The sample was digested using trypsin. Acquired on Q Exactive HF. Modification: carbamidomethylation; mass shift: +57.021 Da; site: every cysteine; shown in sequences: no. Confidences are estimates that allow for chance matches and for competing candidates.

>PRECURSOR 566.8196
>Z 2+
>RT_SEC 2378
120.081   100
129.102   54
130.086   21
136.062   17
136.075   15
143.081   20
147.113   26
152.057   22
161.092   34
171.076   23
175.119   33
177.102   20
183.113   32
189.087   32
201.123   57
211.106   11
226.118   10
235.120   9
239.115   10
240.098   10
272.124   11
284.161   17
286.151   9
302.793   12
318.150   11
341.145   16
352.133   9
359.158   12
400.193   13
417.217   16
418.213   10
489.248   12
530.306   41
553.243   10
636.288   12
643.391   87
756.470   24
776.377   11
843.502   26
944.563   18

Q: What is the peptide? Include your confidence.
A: TSTSILINQR
Reliability: 0.99
Next best: n/a

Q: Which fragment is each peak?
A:
* 161.092 = a2+
* 171.076 = b2-H2O+
* 175.119 = y1+
* 183.113 = int SI-H2O
* 189.087 = b2+
* 201.123 = int SI
* 272.124 = b3-H2O+
* 286.151 = y2-NH3+
* 359.158 = b4-H2O+
* 400.193 = y3-NH3+
* 417.217 = y3+
* 530.306 = y4+
* 643.391 = y5+
* 756.470 = y6+
* 843.502 = y7+
* 944.563 = y8+

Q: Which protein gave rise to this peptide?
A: Insulinase (Peptidase family M16) (PMI2840, B4EZ80, Proteus mirabilis), residues 393 to 402.

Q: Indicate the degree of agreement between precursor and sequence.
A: Theoretical m/z = 566.8197, thus error = -0.1 ppm.